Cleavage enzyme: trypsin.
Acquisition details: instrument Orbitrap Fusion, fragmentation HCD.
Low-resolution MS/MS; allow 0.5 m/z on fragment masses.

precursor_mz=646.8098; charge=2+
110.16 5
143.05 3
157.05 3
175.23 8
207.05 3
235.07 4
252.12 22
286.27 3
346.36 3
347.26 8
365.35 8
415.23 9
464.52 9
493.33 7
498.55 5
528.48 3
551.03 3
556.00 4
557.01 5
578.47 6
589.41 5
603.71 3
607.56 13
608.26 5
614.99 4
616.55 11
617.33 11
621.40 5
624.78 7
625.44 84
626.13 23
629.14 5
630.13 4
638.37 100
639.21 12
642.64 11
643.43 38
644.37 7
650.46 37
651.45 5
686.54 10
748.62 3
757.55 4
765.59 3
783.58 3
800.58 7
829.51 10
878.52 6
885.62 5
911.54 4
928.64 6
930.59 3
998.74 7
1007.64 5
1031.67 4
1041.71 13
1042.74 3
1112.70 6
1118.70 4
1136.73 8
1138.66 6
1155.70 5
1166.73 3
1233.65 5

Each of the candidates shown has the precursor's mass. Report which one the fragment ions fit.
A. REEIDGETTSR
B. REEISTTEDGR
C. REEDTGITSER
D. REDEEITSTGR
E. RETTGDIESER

A
Matched b and y ion counts: 15 for A, 11 for B, 7 for C, 5 for D and 6 for E.

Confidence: 0.99
Identified fragments: y1 = 175.23; y4 = 464.52; y6 = 650.46; y7 = 765.59; y8 = 878.52; y9 = 1007.64; y10 = 1136.73; b2 = 286.27; b3 = 415.23; b4 = 528.48; b5 = 643.43; b7 = 829.51; b8 = 930.59; b9 = 1031.67; y3-NH3 = 346.36; b5-H2O = 625.44; b5 iso1 = 644.37; y6 iso1 = 651.45